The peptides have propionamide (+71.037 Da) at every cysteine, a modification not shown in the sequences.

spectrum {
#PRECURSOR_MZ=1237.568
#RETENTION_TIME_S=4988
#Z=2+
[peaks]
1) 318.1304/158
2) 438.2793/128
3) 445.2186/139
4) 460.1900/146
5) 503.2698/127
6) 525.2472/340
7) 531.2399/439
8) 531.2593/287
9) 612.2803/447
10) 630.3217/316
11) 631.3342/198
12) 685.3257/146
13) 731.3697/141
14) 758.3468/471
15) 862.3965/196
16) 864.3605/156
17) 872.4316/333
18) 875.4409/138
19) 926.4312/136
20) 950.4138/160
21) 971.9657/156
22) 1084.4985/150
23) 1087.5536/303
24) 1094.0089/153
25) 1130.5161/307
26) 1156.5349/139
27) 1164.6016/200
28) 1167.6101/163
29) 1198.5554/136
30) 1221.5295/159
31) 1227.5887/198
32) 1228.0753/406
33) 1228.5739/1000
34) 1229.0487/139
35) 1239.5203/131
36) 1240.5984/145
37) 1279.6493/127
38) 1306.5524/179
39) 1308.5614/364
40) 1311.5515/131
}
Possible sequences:
  VSCLGVTDDGMAVATGSW[Oxidation]DSFLR [very low, 35%]
Measured neutral mass: 2473.121 Da
Annotated peaks: 531.2593 b5, 630.3217 b6, 731.3697 b7, 926.4312 y7, 1084.4985 y9, 1229.0487 precursor-NH3^2

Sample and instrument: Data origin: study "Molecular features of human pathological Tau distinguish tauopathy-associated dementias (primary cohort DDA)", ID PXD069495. The sample was sourced from Homo sapiens. Recorded for this sample: material: cerebral cortex; clinical group: Alzheimer disease; extract: sarkosyl-insoluble fraction. enzyme=trypsin. The instrument in this experiment was timsTOF Pro.